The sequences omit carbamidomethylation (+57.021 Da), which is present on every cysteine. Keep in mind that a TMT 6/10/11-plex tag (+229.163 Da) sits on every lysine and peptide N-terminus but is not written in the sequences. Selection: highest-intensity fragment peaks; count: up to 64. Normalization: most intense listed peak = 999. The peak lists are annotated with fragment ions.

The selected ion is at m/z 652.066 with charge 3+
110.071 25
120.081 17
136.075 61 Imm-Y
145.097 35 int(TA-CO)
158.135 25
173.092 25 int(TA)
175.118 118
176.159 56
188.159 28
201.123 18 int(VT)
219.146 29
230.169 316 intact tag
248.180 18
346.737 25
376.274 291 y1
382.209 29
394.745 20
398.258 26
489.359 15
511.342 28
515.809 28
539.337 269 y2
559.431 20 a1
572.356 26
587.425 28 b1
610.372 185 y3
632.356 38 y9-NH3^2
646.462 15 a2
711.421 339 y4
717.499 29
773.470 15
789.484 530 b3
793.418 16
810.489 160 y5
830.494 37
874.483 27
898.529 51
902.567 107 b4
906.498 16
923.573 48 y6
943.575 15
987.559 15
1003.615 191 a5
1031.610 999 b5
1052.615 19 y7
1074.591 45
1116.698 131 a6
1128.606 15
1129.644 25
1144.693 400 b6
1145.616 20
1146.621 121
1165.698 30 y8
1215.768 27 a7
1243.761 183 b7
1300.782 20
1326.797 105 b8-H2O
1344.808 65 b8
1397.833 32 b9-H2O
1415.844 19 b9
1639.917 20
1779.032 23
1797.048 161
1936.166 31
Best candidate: KSDLEIVTAYK
Confidence in the match: 0.99
Mods: only the fixed ones; Molecular formula: C81[13C]12H155N16[15N]3O25; Bond coverage: 9 of 10; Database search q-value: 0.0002; Taxon: Nematostella vectensis

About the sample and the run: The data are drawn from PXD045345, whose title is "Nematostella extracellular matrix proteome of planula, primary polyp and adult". organism=Nematostella vectensis. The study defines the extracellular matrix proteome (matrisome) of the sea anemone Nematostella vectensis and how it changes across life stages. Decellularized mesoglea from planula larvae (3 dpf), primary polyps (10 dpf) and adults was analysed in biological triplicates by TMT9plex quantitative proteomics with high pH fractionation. The proteins were cleaved with trypsin. Instrument for these spectra: Q Exactive.